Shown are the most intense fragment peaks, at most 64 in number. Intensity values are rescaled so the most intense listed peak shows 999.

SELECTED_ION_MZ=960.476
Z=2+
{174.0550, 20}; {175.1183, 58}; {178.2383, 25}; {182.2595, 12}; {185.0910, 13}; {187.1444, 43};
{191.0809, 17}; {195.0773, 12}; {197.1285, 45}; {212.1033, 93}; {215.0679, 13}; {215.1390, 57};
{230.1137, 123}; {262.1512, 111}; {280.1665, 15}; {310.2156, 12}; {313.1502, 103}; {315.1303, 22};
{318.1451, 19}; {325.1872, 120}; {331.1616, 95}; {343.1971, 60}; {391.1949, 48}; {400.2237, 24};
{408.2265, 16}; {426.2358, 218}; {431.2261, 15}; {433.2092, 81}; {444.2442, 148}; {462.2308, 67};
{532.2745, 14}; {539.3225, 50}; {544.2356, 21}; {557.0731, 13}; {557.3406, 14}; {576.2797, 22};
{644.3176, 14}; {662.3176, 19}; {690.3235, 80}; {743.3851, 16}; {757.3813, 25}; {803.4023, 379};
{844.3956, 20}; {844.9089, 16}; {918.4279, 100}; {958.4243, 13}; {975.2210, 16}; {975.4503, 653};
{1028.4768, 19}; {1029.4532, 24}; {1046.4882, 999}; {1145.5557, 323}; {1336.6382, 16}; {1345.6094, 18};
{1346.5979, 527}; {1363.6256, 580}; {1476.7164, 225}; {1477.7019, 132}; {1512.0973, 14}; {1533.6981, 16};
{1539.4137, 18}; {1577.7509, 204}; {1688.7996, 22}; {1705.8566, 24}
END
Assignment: ITQTIW[Dioxidation]VAGDLNNAESR 90%
Mods: dioxidation on W6
Explained intensity: 91%
Bond coverage: 15 of 16
Protein: UDP-glucose:glycoprotein glucosyltransferase (LOC113492729, A0A7E5VCZ8)
Protein positions: 764-780
Neutral mass: 1918.937 Da
Residues whose order the peaks leave open: I1-T2
Ions assigned: 175.1183: y1, 262.1512: y2, 391.1949: y3, 462.2308: y4, 576.2797: y5, 690.3235: y6, 803.4023: y7, 918.4279: y8, 975.4503: y9, 1046.4882: y10, 1145.5557: y11, 1363.6256: y12, 1476.7164: y13, 1577.7509: y14, 215.1390: b2, 343.1971: b3, 444.2442: b4, 958.4243: y9-17, 1028.4768: y10-18, 1029.4532: y10-17, 1345.6094: y12-18, 1346.5979: y12-17, 1688.7996: y15-17, 197.1285: b2-18, 325.1872: b3-18, 426.2358: b4-18, 539.3225: b5-18, 757.3813: b6-18, 187.1444: a2, 212.1033: internal TQ-18, 230.1137: internal TQ, 313.1502: internal TQT-18, 315.1303: internal NAE, 318.1451: internal W[Dioxidation]V, 331.1616: internal TQT, 431.2261: internal IW[Dioxidation]V, 433.2092: internal TIW[Dioxidation], 532.2745: internal TIW[Dioxidation]V

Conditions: Species listed for the study: Spodoptera frugiperda and Trichoplusia ni. Recorded for this sample: strain: High Five; material: cells; extract: tryptic peptides, high pH reversed-phase prefractionated; method: MaxQuant Andromeda peak list, HCD FTMS. The proteins had been digested by trypsin. Fragments with a clear isotope pattern were recalculated as singly charged ions.